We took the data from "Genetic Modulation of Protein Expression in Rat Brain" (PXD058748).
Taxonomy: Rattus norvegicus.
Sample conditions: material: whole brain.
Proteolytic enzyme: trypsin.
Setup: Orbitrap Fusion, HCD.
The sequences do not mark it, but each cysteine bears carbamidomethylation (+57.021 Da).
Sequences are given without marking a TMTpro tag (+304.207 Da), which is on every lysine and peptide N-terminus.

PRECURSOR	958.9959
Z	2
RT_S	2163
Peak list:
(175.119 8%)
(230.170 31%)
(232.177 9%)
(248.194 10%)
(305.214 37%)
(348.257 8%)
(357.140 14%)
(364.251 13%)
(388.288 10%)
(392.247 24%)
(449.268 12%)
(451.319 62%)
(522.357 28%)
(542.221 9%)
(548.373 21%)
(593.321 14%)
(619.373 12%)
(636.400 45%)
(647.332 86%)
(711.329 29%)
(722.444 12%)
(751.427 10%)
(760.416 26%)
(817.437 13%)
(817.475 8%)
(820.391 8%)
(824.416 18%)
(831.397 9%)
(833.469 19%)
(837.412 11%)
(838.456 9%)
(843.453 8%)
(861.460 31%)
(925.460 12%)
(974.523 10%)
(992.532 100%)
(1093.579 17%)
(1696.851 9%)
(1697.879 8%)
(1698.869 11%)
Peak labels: 451.319 y1 +K, 522.357 y2 +A, 636.400 y3 +N, 751.427 y4 +D, 838.456 y5 +S, 992.532 y7 +PG, 1093.579 y8 +T, 392.247 b1 +S, 449.268 b2 +G, 711.329 b4 +M(ox)D, 824.416 b5 +L, 925.460 b6 +T, 619.373 y3-NH3, 974.523 y7-H2O, 647.332 b4-CH4SO, 760.416 b5-CH4SO, 861.460 b6-CH4SO, 364.251 a1, 357.140 internal PGSD, 542.221 internal PGSDNA, 305.214 cleaved tag
What it could be:
1. SGM(ox)DLTPGSDNAK | 0.99
Modifications: oxidation on M3
Formula: C67[13C]14H135N17[15N]4O29S
Monoisotopic mass: 1915.9806 Da
Precursor error: -1.8 ppm
Matched intensity: 73%
Protein: RCG46046 (Astn1, A6ID38)
Species: Rattus norvegicus
Precursor neutral mass: 1915.977 Da
Order not shown by the fragments: M3-D4, P7-G8